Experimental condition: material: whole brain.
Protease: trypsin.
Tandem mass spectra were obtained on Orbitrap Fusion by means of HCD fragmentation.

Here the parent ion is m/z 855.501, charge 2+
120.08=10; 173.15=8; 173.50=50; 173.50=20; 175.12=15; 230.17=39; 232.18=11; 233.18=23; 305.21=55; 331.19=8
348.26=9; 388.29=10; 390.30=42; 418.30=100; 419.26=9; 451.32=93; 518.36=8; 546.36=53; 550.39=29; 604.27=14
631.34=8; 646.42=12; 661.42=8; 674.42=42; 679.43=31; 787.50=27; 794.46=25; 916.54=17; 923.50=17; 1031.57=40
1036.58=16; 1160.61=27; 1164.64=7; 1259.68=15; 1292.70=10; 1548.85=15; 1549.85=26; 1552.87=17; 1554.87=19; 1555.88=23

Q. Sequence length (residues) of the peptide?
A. Its length is 9 residues.

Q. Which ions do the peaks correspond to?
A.
451.32,y1 +K[TMTpro]
550.39,y2 +V
679.43,y3 +E
794.46,y4 +D
923.50,y5 +E
1036.58,y6 +L
1164.64,y7 +Q
1292.70,y8 +Q
418.30,b1 +[TMTpro]-I
546.36,b2 +Q
674.42,b3 +Q
787.50,b4 +L
916.54,b5 +E
1031.57,b6 +D
1160.61,b7 +E
1259.68,b8 +V
661.42,y3-H2O
390.30,a1
518.36,a2
646.42,a3
305.21,cleaved tag

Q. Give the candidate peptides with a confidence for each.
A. [TMTpro]-IQQLEDEVK[TMTpro] (confidence 0.99)

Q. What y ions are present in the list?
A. y1, y2, y3, y4, y5, y6, y7 and y8.

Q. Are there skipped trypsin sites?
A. Missed sites: 0.

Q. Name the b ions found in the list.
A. b1, b2, b3, b4, b5, b6, b7 and b8.

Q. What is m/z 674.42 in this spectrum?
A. m/z 674.42 is labelled b3, which refers to the first 3 residues (IQQ), charge 1+.